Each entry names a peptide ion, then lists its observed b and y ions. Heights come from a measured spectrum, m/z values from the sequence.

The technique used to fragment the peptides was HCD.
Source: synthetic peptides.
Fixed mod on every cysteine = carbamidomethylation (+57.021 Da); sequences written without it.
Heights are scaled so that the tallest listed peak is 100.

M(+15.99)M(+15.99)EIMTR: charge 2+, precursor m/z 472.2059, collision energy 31
175.119 100 y(1)
276.167 14 y(2)
295.078 13 b(2)
407.207 21 y(3)
424.121 2 b(3)
520.291 43 y(4)
537.205 3 b(4)
649.334 52 y(5)
668.245 1 b(5)
796.369 13 y(6)

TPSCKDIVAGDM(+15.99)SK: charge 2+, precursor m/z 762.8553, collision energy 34
147.113 4 y(1)
199.108 6 b(2)
234.145 4 y(2)
381.180 3 y(3)
553.229 5 y(5)
624.266 3 y(6)
723.334 100 y(7)
802.376 9 b(7)
951.445 3 y(9)

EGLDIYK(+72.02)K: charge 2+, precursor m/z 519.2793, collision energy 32
147.113 39 y(1)
187.071 29 b(2)
312.192 1 y(4)++
347.229 62 y(2)
415.182 8 b(4)
426.247 2 y(6)++
446.227 1 b(7)++
454.758 1 y(7)++
510.292 100 y(3)
528.266 1 b(5)
623.376 35 y(4)
691.330 1 b(6)
738.403 59 y(5)
851.487 5 y(6)
908.509 12 y(7)

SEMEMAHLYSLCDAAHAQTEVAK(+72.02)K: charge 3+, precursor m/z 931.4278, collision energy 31
147.113 94 y(1)
217.082 61 b(2)
347.229 85 y(2)
348.122 31 b(3)
418.266 51 y(3)
477.165 55 b(4)
517.334 100 y(4)
542.293 21 y(9)++
608.205 6 b(5)
613.330 31 y(11)++
646.377 23 y(5)
679.243 14 b(6)
726.801 40 b(12)++
747.425 8 y(6)
750.859 13 y(13)++
816.302 32 b(7)
819.833 2 b(14)++
850.917 12 y(15)++
875.483 26 y(7)
929.386 4 b(8)
946.520 54 y(8)
1179.481 3 b(10)

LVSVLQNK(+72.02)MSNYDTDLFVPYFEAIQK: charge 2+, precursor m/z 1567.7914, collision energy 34
213.160 9 b(2)
275.171 10 y(2)
300.192 12 b(3)
388.255 10 y(3)
399.260 5 b(4)
459.293 14 y(4)
512.344 4 b(5)
588.335 9 y(5)
735.404 10 y(6)
898.467 4 y(7)
954.562 7 b(8)
995.520 100 y(8)
1085.602 3 b(9)
1094.588 17 y(9)
1241.656 7 y(10)
1354.741 3 y(11)
1469.767 3 y(12)

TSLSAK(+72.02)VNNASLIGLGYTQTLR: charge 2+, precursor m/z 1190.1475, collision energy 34
175.119 20 y(1)
189.087 7 b(2)
302.171 10 b(3)
460.240 26 b(5)
618.357 11 y(5)
838.442 43 y(7)
951.526 10 y(8)
1008.547 100 y(9)
1121.631 27 y(10)
1234.715 13 y(11)
1321.747 47 y(12)
1392.785 24 y(13)
1506.828 25 y(14)
1620.870 52 y(15)
1719.939 26 y(16)

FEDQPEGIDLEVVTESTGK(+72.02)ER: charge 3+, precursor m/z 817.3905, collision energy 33
175.119 25 y(1)
277.118 19 b(2)
304.162 13 y(2)
392.145 8 b(3)
504.278 9 y(3)
520.204 18 b(4)
561.299 41 y(4)
662.347 30 y(5)
746.299 5 b(6)
749.379 71 y(6)
878.421 40 y(7)
916.405 13 b(8)
979.469 100 y(8)
1031.432 21 b(9)
1078.537 41 y(9)
1144.516 5 b(10)
1177.606 14 y(10)
1273.558 18 b(11)
1306.649 5 y(11)
1372.627 6 b(12)

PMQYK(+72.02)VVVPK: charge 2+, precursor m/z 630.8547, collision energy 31
147.113 38 y(1)
229.101 58 b(2)
244.166 100 y(2)
357.159 23 b(3)
360.673 5 b(5)++
442.302 9 y(4)
509.276 3 b(8)++
516.808 4 y(8)++
520.222 12 b(4)
720.339 11 b(5)
741.487 1 y(6)
819.407 27 b(6)
904.550 5 y(7)
918.475 10 b(7)
1017.544 9 b(8)
1032.609 15 y(8)

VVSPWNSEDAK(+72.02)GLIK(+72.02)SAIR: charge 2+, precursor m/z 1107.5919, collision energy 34
175.119 40 y(1)
199.144 11 b(2)
286.176 7 b(3)
288.203 10 y(2)
359.240 11 y(3)
383.229 11 b(4)
446.272 23 y(4)
646.388 46 y(5)
683.351 5 b(6)
759.472 36 y(6)
770.383 5 b(7)
872.556 17 y(7)
916.481 6 y(15)++
929.578 100 y(8)
965.007 17 y(16)++
1085.490 11 b(10)
1129.694 46 y(9)
1200.731 57 y(10)
1315.758 55 y(11)
1444.801 24 y(12)
1531.833 56 y(13)
1645.875 57 y(14)
1831.955 12 y(15)
1929.008 6 y(16)

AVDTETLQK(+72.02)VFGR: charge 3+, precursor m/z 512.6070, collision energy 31
171.113 78 b(2)
175.119 63 y(1)
232.140 61 y(2)
239.642 3 y(4)++
286.140 35 b(3)
339.700 8 y(5)++
379.209 98 y(3)
387.187 8 b(4)
403.730 10 y(6)++
460.272 9 y(7)++
478.277 100 y(4)
510.795 3 y(8)++
516.230 5 b(5)
617.278 14 b(6)
625.841 1 y(10)++
652.840 4 b(11)++
678.393 86 y(5)
730.362 6 b(7)
806.452 49 y(6)
858.420 7 b(8)
919.536 14 y(7)
1020.584 16 y(8)
1058.536 2 b(9)

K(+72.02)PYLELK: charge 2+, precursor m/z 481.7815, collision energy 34
147.113 71 y(1)
260.197 46 y(2)
298.176 34 b(2)
381.723 24 y(6)++
389.239 15 y(3)
461.239 23 b(3)
502.324 27 y(4)
574.324 12 b(4)
665.387 39 y(5)
762.440 100 y(6)

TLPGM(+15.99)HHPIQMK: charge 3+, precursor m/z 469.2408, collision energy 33
147.113 36 y(1)
215.139 33 b(2)
278.153 25 y(2)
308.678 23 y(5)++
377.207 8 y(6)++
406.212 18 y(3)
445.737 10 y(7)++
519.255 5 y(8)++
519.296 12 y(4)
547.765 27 y(9)++
564.785 47 b(10)++
596.292 64 y(10)++
616.349 100 y(5)
753.408 25 y(6)
890.466 10 y(7)

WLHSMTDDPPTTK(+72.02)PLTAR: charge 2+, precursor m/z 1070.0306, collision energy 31
175.119 7 y(1)
246.156 4 y(2)
347.204 3 y(3)
437.230 41 b(3)
524.262 11 b(4)
557.341 19 y(5)
577.332 2 y(10)++
655.302 6 b(5)
756.350 3 b(6)
757.457 3 y(6)
791.864 1 b(13)++
858.504 4 y(7)
871.377 6 b(7)
920.449 28 y(16)++
986.404 41 b(8)
1056.605 12 y(9)
1083.456 1 b(9)
1153.658 100 y(10)
1268.684 10 y(11)
1383.711 4 y(12)
1484.759 3 y(13)
1582.721 1 b(13)
1615.800 3 y(14)
1702.832 6 y(15)
1839.891 1 y(16)